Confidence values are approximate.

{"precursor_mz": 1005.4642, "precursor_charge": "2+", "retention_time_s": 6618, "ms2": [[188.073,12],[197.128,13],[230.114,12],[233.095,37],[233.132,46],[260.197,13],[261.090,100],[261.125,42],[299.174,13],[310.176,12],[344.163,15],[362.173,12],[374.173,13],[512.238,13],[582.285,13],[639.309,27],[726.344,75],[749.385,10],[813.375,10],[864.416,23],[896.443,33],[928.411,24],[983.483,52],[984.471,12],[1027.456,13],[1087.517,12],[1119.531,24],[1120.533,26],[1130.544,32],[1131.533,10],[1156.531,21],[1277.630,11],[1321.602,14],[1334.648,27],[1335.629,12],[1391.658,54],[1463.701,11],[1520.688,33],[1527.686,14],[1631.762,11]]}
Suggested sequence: M[Oxidation]LTQEGGFFSGISGSGQYK (70%); M[Oxidation]LTQEGGFFSGLSGSGQYK (25%)
Precursor neutral mass: 2008.914 Da
Labelled peaks (first sequence): {"y2": 310.18, "y5": 582.29, "y6": 639.31, "y7": 726.34, "y9": 896.44, "y10": 983.48, "y11": 1130.54, "y12": 1277.63, "y13": 1334.65, "y14": 1391.66, "y15": 1520.69, "b2": 261.13, "b3": 362.17, "b9": 1027.46, "y16-NH3": 1631.76, "b2-CH4SO": 197.13, "b3-H2O": 344.16, "a2": 233.13, "internal TQ": 230.11}

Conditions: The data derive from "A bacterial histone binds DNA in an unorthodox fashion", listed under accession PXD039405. The sample: organism: Bdellovibrio bacteriovorus; material: cells; extract: whole cell extract; method: Q Exactive, HCD, 120 min gradient. The protease here was trypsin. Spectra were acquired by HCD fragmentation.